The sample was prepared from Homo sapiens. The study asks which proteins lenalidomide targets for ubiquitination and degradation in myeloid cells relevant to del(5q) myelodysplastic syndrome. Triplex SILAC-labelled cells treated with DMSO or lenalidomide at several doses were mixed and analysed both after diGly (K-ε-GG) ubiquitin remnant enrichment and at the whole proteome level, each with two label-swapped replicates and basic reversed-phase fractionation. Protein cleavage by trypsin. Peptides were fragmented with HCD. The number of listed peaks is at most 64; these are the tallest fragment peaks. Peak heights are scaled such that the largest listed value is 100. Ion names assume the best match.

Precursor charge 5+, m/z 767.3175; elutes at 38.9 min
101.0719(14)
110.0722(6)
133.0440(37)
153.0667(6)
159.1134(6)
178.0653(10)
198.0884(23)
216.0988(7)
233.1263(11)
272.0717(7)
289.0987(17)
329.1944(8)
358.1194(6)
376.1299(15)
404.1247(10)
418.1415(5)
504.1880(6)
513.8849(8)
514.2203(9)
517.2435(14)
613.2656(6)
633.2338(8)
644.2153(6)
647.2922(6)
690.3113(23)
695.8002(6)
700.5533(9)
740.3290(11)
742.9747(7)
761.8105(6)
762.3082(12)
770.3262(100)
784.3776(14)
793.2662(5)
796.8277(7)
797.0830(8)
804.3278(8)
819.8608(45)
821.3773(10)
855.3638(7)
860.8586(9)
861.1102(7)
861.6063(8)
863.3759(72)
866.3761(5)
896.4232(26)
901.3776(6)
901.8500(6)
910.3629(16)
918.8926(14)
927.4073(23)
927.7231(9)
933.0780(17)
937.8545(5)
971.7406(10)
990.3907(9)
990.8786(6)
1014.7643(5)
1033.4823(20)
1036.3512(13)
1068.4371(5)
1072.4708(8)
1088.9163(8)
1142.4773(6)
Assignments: 329.1944 = y3 +GPR | 740.3290 = y6 +C(+57.02)NH | 896.4232 = y8 +GV | 1033.4823 = y9 +H | 517.2435 = y9^2 | 690.3113 = y12^2 +SC(+57.02)V | 770.3262 = y13^2 +C(+57.02) | 513.8849 = y13^3 | 819.8608 = y14^2 +V | 863.3759 = y15^2 +S | 927.4073 = y16^2 +Q | 933.0780 = y24^3 | 216.0988 = b3 +GSA | 376.1299 = b4 +C(+57.02) | 504.1880 = b5 +Q | 633.2338 = b6 +E | 793.2662 = b7 +C(+57.02) | 1036.3512 = b9 +QD | 804.3278 = b14^2 | 910.3629 = b16^2 +PD | 990.3907 = b17^2 +C(+57.02) | 761.8105 = y13-NH3^2 | 918.8926 = y16-NH3^2 | 198.0884 = b3-H2O | 358.1194 = b4-H2O | 901.8500 = b16-NH3^2 | 1088.9163 = b19-H2O^2 | 289.0987 = internal C(+57.02)Q | 404.1247 = internal C(+57.02)QD | 418.1415 = internal C(+57.02)QE | 101.0719 = imm(Q) | 110.0722 = imm(H) | 133.0440 = imm(C(cam)) | 514.2203 = y13^3 isotope
Candidates, best first: {"GSAC(+57.02)QEC(+57.02)QDPNRFGPDC(+57.02)QSVC(+57.02)SC(+57.02)VHGVC(+57.02)NHGPR": "near certain"}
Mods: carbamidomethylation on C4, carbamidomethylation on C7, carbamidomethylation on C17, carbamidomethylation on C21, carbamidomethylation on C23 and carbamidomethylation on C28
Calculated monoisotopic mass: 3831.5236 Da
Intensity explained: 73%
Measured neutral mass: 3831.551 Da